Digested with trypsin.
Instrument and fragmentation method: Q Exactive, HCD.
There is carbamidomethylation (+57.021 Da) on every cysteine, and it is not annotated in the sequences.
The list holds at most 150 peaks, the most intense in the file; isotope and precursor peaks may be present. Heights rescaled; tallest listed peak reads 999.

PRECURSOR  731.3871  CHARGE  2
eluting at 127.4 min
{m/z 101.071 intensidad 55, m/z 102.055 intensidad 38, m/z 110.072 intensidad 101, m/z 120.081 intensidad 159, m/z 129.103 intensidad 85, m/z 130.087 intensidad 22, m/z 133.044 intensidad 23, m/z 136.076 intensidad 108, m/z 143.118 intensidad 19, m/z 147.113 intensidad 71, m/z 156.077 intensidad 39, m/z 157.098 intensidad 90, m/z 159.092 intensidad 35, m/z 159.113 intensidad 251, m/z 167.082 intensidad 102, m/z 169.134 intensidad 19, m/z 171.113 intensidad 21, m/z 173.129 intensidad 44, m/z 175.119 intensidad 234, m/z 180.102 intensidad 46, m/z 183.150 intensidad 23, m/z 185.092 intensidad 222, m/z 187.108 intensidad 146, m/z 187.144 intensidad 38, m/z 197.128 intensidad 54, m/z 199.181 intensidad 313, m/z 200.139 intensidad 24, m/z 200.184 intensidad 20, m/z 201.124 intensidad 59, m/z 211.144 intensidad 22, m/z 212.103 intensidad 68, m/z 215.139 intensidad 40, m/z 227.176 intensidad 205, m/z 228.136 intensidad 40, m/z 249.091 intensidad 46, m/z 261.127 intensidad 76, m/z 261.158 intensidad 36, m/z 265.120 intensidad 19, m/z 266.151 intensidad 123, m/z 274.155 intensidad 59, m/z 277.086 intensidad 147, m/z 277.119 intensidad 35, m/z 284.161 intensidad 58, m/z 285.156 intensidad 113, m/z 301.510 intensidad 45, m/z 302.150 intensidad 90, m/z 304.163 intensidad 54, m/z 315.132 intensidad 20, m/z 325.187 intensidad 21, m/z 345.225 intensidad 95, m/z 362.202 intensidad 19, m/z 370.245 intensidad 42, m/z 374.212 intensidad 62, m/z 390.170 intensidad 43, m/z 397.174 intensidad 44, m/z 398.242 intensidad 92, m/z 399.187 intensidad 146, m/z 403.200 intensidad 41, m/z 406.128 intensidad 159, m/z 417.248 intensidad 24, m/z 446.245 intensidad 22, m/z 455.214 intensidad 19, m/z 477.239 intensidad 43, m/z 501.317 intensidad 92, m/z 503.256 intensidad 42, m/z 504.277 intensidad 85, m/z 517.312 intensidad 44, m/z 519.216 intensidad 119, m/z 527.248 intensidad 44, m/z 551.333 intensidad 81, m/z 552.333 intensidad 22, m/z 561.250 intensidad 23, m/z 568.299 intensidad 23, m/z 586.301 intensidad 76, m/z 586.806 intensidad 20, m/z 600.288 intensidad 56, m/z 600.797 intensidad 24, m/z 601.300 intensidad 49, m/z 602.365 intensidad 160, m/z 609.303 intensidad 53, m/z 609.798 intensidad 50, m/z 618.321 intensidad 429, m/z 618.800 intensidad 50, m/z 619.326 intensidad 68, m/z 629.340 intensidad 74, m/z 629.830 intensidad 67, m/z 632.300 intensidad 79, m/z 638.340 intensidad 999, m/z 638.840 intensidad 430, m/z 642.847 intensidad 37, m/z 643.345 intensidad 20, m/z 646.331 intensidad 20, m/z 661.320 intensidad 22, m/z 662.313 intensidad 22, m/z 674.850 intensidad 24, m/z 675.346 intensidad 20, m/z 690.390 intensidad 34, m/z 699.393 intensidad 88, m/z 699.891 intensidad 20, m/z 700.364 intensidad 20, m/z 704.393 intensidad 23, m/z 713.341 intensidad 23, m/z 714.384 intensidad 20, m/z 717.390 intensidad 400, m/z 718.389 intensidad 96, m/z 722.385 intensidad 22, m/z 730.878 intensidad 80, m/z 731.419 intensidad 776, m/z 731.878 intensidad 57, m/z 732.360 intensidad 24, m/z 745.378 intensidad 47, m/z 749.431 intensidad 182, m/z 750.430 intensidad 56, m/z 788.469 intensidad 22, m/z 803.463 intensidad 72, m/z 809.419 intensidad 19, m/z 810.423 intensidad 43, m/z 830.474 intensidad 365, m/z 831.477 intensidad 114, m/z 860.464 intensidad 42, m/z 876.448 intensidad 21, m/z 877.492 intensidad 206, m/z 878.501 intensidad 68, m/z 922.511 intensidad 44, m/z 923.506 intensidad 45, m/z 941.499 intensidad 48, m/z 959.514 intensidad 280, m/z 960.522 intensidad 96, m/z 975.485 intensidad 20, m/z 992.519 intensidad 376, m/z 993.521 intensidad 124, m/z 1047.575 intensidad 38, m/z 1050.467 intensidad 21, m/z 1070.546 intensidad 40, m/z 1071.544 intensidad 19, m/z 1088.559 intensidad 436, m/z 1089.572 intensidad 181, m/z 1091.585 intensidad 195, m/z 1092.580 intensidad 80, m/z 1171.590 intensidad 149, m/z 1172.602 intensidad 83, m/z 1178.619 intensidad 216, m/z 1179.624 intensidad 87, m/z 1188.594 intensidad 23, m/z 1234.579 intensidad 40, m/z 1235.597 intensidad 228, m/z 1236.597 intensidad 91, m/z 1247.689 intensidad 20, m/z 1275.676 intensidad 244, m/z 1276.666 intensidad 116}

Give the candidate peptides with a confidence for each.
  LLM(ox)EELVNSIER (99%)

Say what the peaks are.
102.055 imm. E; 175.119 y1+; 199.181 a2+; 200.184 a2+ isotope; 227.176 b2+; 304.163 y2+; 374.212 b3+; 390.170 internal LM(ox)E; 406.128 internal M(ox)EE; 417.248 y3+; 503.256 b4+; 504.277 y4+; 519.216 internal LM(ox)EE; 568.299 b5-CH4SO+; 601.300 y5-NH3+; 609.303 y10-H2O++; 618.321 y5+; 619.326 y5+ isotope; 632.300 b5+; 642.847 y11-CH4SO++; 643.345 y11-CH4SO++ isotope; 674.850 y11++; 675.346 y11++ isotope; 700.364 y6-NH3+; 717.390 y6+; 718.389 y6+ isotope; 722.385 parent-H2O++; 745.378 b6+; 830.474 y7+; 831.477 y7+ isotope; 941.499 y8-H2O+; 959.514 y8+; 960.522 y8+ isotope; 1070.546 y9-H2O+; 1071.544 y9-H2O+ isotope; 1088.559 y9+; 1089.572 y9+ isotope; 1171.590 y10-CH4SO+; 1172.602 y10-CH4SO+ isotope; 1235.597 y10+; 1236.597 y10+ isotope

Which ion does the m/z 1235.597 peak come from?
The ion y10+ accounts for m/z 1235.597: the last 10 residues (MEELVNSIER), charge 1+.